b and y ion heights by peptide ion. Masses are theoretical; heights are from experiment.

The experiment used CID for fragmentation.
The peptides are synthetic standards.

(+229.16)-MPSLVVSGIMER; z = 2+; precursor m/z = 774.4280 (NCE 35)
361.2107	41	b_1
435.2020	1	y_3
458.2635	1	b_2
545.2955	4	b_3
545.7999	2	y_10(2+)
548.2861	2	y_4
594.3263	2	y_11(2+)
605.3076	4	y_5
658.3796	9	b_4
692.3396	8	y_6
757.4479	21	b_5
791.4080	10	y_7
856.5164	9	b_6
890.4764	8	y_8
943.5484	5	b_7
1000.5699	6	b_8
1003.5605	4	y_9
1090.5925	4	y_10
1113.6539	6	b_9
1187.6453	100	y_11
1244.6945	2	b_10
1373.7371	8	b_11

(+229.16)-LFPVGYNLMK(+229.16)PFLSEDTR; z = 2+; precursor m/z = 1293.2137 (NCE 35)
490.3227	35	b_2
520.2361	4	y_4
587.3754	9	b_3
607.2682	11	y_5
661.3693	4	y_9(2+)
686.4438	14	b_4
720.3522	9	y_6
743.4653	14	b_5
783.4316	4	y_11(2+)
811.4807	5	b_10(2+)
840.4531	7	y_12(2+)
867.4207	5	y_7
906.5287	11	b_6
921.9847	7	y_13(2+)
933.5413	4	b_12(2+)
950.4954	11	y_14(2+)
964.4734	100	y_8
990.0833	7	b_13(2+)
1000.0297	7	y_15(2+)
1020.5716	23	b_7
1033.5992	5	b_14(2+)
1048.5560	65	y_16(2+)
1098.1206	12	b_15(2+)
1122.0902	65	y_17(2+)
1133.6556	26	b_8
1155.6340	28	b_16(2+)
1206.1578	21	b_17(2+)
1264.6962	75	b_9
1321.7313	23	y_9
1452.7719	16	y_10
1565.8558	14	y_11
1621.9540	70	b_10
1679.8988	16	y_12
1842.9622	9	y_13
1866.0752	9	b_12
1899.9836	26	y_14
1979.1593	12	b_13
1999.0520	5	y_15

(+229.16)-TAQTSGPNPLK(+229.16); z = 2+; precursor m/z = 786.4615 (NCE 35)
331.2179	19	b_1
376.2757	73	y_1
402.2550	24	b_2
471.2845	2	y_7(2+)
489.3598	7	y_2
530.3136	47	b_3
585.8376	7	y_9(2+)
586.4125	100	y_3
631.3613	37	b_4
700.4555	20	y_4
718.3933	41	b_5
775.4147	23	b_6
797.5082	33	y_5
854.5297	55	y_6
872.4675	4	b_7
941.5618	52	y_7
986.5104	73	b_8
1042.6094	43	y_8
1083.5632	5	b_9
1170.6680	14	y_9
1196.6472	46	b_10
1241.7051	24	y_10

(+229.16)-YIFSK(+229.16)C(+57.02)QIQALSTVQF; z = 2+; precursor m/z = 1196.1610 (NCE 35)
393.2336	4	b_1
494.2609	1	y_4
506.3176	3	b_2
581.2930	2	y_5
653.3860	6	b_3
694.3770	6	y_6
740.4180	2	b_4
749.9282	7	b_8(2+)
765.4141	2	y_7
813.9575	22	b_9(2+)
826.4556	2	y_12(2+)
849.4761	49	b_10(2+)
893.4727	7	y_8
906.0181	83	b_11(2+)
943.5058	3	y_14(2+)
949.5341	52	b_12(2+)
1000.0479	30	y_15(2+)
1006.5568	7	y_9
1049.5922	40	b_14(2+)
1097.6759	11	b_5
1113.6215	100	b_15(2+)
1134.6154	3	y_10
1257.7065	4	b_6
1294.6460	1	y_11
1385.7651	7	b_7
1498.8492	33	b_8
1626.9078	19	b_9
1651.9039	2	y_12
1697.9449	13	b_10
1738.9359	4	y_13
1811.0289	18	b_11
1886.0044	2	y_14
1898.0610	6	b_12
1999.1086	4	b_13

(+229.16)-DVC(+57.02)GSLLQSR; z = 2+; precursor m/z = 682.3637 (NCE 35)
262.1510	8	y_2
345.1971	97	b_1
390.2096	7	y_3
444.2656	43	b_2
503.2936	12	y_4
510.2688	2	y_9(2+)
604.2962	28	b_3
616.3777	15	y_5
661.3177	34	b_4
703.4097	12	y_6
748.3497	48	b_5
760.4312	47	y_7
861.4338	100	b_6
920.4619	88	y_8
974.5178	76	b_7
1019.5302	89	y_9
1102.5764	35	b_8
1189.6084	22	b_9

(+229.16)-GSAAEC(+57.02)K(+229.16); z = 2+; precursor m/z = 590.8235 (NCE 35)
287.1917	15	b_1
374.2237	26	b_2
376.2757	27	y_1
445.2608	37	b_3
447.7313	2	y_6(2+)
516.2979	43	b_4
536.3064	100	y_2
645.3405	73	b_5
665.3490	41	y_3
736.3861	46	y_4
805.3712	16	b_6
807.4232	31	y_5
894.4553	26	y_6

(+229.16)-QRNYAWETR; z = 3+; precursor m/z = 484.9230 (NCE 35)
175.1190	5	y_1
257.6686	5	b_2(2+)
276.1666	52	y_2
314.6901	4	b_3(2+)
358.2288	2	b_1
405.2092	4	y_3
431.7403	7	b_5(2+)
470.2196	22	y_7(2+)
514.3299	3	b_2
524.7799	10	b_6(2+)
548.2701	2	y_8(2+)
589.3012	100	b_7(2+)
591.2885	12	y_4
639.8251	11	b_8(2+)
662.3256	6	y_5
825.3890	2	y_6